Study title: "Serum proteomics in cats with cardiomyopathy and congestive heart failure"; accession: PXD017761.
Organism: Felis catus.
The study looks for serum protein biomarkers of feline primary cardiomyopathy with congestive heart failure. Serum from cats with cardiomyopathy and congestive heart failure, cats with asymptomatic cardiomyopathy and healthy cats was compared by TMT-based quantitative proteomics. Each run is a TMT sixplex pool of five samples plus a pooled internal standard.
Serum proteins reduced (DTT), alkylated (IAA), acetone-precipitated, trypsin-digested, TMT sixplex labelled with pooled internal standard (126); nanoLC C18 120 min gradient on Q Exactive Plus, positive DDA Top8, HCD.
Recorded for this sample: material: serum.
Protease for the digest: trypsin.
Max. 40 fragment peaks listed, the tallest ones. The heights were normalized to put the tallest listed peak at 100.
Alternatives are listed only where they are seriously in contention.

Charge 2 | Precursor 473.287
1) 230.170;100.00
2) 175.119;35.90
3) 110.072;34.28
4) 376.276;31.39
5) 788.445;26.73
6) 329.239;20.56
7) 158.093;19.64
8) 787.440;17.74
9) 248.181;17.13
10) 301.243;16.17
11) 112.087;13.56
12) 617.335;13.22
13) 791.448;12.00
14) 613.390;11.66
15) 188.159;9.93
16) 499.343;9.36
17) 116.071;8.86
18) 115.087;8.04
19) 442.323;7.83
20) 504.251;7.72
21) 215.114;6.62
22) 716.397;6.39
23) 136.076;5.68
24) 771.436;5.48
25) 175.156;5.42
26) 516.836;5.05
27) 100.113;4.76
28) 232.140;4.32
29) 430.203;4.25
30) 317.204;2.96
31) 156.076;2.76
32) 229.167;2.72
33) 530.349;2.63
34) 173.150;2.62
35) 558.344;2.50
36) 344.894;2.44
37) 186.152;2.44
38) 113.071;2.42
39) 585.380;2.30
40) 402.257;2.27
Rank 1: (tmt)-VIGNTGR [firm]
Elemental formula: C37[13C]4H73N12[15N]O12
Intensity explained: 54%
Protein match: Vitellogenin domain-containing protein (APOB, A0ABI7X5H2)
Organism: Felis catus
Precursor neutral mass: 944.559 Da
Order taken from the database: none
Fragment matches:
- 175.12: y1+
- 232.14: y2+
- 504.25: y5+
- 617.34: y6+
- 329.24: b1+
- 442.32: b2+
- 499.34: b3+
- 613.39: b4+
- 158.09: y1-NH3+
- 215.11: y2-NH3+
- 430.20: y4-NH3+
- 301.24: a1+
- 112.09: imm. R-NH3
- 230.17: cleaved tag